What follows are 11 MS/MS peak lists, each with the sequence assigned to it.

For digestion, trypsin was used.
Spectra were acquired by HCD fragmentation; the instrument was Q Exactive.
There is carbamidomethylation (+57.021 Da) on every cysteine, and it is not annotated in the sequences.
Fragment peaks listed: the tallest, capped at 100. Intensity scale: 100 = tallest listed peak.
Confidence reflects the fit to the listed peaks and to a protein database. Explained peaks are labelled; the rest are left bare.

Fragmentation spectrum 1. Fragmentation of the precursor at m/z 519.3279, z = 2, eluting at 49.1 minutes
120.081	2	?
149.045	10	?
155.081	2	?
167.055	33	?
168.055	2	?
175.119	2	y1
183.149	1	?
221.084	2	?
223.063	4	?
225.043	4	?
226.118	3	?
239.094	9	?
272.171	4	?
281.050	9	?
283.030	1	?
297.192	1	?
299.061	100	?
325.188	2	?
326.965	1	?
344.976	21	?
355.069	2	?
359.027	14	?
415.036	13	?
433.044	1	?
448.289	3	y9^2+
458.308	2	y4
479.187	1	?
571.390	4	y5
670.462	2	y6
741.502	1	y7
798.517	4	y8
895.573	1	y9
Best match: AAPGAVLGLLR (high)
Share of listed intensity explained: 7%

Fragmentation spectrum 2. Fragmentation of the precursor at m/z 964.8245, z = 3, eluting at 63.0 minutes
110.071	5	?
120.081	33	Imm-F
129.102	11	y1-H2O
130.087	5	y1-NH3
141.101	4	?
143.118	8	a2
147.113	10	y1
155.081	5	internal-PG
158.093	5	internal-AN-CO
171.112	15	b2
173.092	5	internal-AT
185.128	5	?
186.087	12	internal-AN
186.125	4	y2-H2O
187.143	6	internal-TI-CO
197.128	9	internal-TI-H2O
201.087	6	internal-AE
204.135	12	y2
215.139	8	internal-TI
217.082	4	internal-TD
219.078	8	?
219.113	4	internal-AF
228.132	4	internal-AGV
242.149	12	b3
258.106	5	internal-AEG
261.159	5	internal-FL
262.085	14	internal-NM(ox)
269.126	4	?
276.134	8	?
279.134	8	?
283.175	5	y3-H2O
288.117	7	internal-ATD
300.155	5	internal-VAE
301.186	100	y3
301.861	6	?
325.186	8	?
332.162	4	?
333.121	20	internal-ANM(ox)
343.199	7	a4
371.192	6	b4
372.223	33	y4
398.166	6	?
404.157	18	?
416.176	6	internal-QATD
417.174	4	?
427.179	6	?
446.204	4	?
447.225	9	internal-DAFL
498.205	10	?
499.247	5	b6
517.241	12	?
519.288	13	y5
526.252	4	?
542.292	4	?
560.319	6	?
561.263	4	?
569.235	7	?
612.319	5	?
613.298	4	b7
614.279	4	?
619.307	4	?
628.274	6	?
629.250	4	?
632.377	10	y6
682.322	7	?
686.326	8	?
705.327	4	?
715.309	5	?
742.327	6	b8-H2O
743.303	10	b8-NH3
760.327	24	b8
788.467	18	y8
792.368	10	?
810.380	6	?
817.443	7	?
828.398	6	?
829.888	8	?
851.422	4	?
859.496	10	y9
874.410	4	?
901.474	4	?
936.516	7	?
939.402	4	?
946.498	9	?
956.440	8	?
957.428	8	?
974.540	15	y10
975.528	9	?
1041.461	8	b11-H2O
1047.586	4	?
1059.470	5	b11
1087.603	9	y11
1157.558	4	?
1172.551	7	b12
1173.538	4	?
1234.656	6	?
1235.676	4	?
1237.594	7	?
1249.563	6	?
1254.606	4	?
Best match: AVAEGANM(ox)PTTIQATDAFLDAGVLFAPGK (very high)
Share of listed intensity explained: 62%

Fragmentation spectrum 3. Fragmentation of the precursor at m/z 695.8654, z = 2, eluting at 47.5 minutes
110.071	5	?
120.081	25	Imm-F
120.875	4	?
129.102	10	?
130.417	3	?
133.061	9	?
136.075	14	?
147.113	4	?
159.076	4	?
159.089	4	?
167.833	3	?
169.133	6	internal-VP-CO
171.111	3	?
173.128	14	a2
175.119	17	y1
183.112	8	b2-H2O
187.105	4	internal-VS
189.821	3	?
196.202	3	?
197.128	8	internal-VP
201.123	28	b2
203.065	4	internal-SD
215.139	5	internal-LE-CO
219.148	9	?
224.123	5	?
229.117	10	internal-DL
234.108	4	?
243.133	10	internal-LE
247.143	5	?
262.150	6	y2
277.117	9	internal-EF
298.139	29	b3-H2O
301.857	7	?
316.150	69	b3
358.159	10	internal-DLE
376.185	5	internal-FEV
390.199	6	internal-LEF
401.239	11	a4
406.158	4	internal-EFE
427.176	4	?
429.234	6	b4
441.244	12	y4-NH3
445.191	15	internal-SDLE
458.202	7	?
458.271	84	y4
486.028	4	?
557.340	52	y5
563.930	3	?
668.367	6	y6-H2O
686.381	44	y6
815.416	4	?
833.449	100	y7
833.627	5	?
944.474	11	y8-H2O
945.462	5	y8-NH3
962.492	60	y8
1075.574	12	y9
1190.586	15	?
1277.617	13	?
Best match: LSDLEFEVPVSR (very high)
Share of listed intensity explained: 82%

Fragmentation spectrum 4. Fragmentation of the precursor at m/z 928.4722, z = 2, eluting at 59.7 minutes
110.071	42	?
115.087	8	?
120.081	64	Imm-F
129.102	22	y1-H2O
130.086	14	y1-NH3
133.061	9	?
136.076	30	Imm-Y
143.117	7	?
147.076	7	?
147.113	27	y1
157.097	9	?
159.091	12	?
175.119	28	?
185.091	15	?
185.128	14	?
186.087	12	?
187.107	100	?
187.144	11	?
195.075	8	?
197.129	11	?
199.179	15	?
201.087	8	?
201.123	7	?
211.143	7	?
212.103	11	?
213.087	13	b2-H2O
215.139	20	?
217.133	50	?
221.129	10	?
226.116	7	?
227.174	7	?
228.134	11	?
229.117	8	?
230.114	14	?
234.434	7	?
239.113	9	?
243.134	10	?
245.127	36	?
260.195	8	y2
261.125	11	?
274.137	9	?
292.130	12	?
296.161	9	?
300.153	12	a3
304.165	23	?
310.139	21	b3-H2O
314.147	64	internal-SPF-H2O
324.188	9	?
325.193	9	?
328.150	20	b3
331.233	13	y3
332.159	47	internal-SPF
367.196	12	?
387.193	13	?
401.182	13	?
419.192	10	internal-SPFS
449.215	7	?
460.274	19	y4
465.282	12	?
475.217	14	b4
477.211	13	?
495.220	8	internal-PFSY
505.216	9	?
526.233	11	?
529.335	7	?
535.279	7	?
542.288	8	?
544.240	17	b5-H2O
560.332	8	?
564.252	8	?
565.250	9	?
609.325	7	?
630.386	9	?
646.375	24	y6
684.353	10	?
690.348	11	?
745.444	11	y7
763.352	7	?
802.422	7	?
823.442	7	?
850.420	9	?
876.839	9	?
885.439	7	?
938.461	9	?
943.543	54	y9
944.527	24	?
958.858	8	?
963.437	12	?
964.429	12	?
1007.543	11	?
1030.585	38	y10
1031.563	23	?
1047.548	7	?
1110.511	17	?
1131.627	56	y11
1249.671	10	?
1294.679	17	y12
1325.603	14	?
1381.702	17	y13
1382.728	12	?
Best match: (ac)-TSPFSYTSPTVSVEALK (very high)
Share of listed intensity explained: 39%

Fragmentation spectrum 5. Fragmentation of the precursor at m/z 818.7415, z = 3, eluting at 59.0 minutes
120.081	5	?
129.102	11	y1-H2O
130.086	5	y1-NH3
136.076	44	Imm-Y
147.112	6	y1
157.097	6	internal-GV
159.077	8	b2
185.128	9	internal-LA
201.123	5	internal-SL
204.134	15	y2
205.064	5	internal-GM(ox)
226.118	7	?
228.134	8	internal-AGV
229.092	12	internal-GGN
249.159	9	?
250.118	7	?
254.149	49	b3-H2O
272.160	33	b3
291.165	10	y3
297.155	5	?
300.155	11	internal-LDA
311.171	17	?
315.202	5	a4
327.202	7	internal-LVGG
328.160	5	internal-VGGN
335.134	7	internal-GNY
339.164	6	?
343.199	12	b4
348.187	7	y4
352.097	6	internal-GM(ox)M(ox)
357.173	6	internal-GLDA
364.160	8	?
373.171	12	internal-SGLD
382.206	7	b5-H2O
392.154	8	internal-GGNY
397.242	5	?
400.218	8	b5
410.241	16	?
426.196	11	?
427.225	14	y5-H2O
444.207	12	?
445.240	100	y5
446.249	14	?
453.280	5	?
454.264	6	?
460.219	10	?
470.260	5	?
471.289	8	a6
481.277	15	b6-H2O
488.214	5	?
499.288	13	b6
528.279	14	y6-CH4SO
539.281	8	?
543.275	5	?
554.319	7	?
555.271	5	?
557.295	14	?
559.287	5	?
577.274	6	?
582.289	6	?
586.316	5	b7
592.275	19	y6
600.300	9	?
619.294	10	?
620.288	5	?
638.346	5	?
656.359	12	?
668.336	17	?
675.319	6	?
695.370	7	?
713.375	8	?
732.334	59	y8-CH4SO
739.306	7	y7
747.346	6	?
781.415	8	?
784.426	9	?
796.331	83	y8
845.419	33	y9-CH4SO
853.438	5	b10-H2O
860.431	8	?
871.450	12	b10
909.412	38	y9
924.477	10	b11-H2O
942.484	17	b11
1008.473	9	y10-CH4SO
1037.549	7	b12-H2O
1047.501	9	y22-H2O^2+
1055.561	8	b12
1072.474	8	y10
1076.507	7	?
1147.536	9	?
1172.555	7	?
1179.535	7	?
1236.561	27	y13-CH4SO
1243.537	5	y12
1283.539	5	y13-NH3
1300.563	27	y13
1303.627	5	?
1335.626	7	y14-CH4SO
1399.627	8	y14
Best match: ASLAGVSGLDALVGGNYIGM(ox)M(ox)PGSGK (very high)
Share of listed intensity explained: 72%

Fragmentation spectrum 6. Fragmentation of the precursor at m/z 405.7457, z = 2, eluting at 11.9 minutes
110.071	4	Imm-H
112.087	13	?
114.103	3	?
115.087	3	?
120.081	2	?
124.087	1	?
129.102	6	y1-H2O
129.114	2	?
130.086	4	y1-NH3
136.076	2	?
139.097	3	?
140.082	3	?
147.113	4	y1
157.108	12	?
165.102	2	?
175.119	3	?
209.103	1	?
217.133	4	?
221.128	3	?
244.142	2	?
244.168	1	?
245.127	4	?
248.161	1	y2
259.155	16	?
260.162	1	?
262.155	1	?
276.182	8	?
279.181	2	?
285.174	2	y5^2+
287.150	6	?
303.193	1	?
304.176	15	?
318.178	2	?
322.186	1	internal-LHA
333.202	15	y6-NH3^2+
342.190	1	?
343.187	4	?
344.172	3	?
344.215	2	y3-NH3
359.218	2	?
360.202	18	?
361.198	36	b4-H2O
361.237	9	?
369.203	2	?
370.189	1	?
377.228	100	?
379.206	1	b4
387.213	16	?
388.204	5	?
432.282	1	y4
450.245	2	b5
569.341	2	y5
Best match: AGLHALTK (very high)
Share of listed intensity explained: 23%

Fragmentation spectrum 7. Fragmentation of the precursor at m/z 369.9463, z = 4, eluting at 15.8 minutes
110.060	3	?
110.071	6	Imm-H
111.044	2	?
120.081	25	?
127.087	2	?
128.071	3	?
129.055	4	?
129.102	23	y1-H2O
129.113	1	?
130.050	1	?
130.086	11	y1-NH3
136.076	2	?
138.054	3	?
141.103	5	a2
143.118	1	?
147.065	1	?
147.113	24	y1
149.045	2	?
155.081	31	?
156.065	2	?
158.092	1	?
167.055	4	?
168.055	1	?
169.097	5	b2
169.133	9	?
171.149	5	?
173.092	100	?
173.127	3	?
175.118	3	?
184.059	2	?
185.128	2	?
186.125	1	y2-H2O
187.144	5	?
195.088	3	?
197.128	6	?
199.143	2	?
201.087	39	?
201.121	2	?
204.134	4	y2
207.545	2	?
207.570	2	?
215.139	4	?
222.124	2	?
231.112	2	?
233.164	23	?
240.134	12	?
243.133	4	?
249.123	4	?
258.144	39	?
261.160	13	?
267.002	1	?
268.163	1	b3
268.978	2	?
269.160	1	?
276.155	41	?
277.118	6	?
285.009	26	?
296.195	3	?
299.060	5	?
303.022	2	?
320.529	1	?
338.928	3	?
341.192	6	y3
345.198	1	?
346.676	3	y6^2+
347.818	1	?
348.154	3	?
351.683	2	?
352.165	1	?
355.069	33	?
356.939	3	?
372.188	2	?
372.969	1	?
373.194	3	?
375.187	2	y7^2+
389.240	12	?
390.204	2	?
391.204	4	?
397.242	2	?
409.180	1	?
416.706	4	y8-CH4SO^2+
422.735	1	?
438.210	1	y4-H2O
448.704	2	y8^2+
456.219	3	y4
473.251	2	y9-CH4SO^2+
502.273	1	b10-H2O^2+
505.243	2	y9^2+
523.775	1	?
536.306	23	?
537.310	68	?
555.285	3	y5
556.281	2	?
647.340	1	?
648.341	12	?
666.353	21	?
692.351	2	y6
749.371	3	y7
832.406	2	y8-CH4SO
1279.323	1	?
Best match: APVVTIM(ox)GHVDHGK (high)
Share of listed intensity explained: 15%

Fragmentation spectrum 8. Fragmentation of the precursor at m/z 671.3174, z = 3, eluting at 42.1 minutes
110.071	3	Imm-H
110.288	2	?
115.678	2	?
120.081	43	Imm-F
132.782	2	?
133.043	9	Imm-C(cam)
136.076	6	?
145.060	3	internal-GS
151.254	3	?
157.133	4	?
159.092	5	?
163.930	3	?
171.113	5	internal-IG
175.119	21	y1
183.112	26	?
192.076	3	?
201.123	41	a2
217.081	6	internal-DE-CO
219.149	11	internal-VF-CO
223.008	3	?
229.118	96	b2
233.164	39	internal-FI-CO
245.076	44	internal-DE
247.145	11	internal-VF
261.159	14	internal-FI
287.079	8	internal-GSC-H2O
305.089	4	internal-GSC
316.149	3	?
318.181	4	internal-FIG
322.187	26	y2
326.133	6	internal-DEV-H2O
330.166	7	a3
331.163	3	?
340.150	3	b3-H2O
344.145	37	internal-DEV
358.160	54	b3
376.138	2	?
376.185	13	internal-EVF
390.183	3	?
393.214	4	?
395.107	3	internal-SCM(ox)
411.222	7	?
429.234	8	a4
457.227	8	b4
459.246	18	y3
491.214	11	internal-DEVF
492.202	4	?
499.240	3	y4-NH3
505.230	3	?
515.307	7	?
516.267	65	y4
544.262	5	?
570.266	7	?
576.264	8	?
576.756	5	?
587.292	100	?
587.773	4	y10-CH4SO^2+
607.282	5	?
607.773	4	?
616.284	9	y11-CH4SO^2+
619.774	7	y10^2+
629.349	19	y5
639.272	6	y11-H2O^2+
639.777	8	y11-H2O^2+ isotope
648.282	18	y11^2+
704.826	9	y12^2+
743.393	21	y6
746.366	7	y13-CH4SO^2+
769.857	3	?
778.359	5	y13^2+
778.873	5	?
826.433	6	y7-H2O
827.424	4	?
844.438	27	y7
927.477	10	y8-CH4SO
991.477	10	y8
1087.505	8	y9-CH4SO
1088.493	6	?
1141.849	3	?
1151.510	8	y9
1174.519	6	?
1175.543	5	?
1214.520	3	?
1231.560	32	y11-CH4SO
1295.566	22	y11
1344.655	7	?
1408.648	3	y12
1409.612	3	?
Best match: IDEVFIGSCM(ox)TNIGHFR (very high)
Share of listed intensity explained: 76%

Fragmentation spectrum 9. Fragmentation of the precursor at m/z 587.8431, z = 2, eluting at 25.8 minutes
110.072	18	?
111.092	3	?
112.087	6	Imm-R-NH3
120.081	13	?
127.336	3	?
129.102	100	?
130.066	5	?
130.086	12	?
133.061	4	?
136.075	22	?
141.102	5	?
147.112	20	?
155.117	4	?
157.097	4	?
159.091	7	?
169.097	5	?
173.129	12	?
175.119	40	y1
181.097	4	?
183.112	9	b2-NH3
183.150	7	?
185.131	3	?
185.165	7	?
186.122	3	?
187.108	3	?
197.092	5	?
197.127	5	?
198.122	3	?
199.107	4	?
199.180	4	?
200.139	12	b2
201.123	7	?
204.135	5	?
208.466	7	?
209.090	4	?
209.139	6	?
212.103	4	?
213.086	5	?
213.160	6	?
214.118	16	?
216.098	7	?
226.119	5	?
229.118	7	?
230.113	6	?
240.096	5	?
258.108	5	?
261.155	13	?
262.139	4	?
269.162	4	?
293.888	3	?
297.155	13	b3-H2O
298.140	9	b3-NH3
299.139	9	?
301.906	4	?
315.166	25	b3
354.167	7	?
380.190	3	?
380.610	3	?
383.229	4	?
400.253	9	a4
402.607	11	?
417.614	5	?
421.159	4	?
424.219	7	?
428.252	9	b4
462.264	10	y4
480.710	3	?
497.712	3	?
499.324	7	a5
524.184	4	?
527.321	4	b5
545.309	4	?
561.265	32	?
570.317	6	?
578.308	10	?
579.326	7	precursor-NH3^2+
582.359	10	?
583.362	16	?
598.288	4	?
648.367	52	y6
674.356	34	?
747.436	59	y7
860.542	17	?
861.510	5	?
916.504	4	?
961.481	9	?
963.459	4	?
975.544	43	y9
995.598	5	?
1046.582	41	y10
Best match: KADIVSVSSLR (very high)
Share of listed intensity explained: 36%

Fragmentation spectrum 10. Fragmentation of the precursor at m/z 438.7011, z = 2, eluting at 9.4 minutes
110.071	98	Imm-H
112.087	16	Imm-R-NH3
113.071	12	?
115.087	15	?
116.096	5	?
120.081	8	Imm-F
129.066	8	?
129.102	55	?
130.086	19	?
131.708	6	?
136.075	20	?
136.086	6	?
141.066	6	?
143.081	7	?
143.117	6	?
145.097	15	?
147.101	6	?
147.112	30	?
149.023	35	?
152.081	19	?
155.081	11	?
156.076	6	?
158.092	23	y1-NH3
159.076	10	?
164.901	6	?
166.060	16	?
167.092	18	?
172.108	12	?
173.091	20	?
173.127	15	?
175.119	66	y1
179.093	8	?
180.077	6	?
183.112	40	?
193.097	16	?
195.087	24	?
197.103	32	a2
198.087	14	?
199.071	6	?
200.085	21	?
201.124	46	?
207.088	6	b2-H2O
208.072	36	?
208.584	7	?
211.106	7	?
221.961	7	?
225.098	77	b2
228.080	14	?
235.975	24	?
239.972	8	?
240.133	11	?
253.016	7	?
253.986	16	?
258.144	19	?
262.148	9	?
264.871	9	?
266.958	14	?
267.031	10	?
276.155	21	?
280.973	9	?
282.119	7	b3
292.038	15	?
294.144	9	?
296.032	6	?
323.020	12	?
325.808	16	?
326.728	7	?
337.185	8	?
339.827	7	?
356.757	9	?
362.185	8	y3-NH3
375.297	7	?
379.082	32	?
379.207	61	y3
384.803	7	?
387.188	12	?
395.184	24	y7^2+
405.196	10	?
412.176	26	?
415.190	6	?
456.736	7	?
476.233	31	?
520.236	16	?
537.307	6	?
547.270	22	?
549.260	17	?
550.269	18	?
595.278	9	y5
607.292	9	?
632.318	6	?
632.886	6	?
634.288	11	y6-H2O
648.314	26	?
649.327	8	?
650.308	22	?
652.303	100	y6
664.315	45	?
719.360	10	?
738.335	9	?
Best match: SHGTDFGR (high)
Share of listed intensity explained: 31%

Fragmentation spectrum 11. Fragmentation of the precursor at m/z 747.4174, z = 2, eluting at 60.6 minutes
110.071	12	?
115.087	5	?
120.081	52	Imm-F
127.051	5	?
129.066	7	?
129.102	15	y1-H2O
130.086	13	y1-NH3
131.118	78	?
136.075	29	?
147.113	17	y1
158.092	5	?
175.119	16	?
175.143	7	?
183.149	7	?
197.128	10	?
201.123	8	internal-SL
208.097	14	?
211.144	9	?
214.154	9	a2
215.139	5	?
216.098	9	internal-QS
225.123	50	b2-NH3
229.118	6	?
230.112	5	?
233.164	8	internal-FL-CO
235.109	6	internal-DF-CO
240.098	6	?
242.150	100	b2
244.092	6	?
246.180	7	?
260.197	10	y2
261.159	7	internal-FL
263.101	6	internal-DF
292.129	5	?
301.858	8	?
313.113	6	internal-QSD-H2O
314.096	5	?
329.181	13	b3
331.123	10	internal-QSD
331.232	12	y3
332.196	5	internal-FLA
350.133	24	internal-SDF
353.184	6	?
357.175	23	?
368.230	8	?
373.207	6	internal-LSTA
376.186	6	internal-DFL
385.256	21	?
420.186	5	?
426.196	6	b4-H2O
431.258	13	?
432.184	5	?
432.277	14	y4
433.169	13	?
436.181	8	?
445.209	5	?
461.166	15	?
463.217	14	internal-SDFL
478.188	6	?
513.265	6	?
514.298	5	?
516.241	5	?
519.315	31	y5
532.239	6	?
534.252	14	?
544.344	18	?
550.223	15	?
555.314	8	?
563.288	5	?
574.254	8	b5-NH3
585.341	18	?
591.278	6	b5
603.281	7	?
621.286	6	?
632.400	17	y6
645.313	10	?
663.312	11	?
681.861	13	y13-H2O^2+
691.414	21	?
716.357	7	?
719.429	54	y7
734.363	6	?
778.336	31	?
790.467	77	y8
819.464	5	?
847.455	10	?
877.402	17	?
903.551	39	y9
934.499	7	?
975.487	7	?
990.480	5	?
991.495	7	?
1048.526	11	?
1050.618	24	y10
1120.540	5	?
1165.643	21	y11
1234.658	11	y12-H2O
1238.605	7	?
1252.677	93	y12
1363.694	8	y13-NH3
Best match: IQSDFLASLSTALK (very high)
Share of listed intensity explained: 55%